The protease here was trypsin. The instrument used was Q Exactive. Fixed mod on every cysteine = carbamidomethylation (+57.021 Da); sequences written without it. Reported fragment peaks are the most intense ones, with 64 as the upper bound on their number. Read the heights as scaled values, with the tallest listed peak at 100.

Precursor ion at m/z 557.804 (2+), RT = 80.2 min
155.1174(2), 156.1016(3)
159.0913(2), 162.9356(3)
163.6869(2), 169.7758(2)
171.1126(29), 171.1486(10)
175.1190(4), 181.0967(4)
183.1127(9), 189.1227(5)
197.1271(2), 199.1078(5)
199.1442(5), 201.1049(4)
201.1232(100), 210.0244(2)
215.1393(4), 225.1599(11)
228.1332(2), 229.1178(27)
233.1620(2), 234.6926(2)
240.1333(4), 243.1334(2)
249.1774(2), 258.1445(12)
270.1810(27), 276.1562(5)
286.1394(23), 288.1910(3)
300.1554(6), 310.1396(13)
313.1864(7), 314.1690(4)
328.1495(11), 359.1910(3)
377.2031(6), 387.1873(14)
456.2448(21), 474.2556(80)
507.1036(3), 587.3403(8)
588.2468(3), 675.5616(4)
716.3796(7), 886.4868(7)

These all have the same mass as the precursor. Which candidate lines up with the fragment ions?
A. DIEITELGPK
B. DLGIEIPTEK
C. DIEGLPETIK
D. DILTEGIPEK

Option B.

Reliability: secure
Fragment ions:
- 276.1562: y2
- 377.2031: y3
- 474.2556: y4
- 587.3403: y5
- 716.3796: y6
- 886.4868: y8
- 229.1178: b2
- 286.1394: b3
- 359.1910: y3-H2O
- 456.2448: y4-H2O
- 201.1232: a2
- 258.1445: a3
- 171.1126: int. LG
- 181.0967: int. PT-H2O
- 199.1078: int. PT
- 215.1393: int. IE-CO
- 243.1334: int. IE
- 300.1554: int. GIE
- 310.1396: int. PTE-H2O
- 328.1495: int. PTE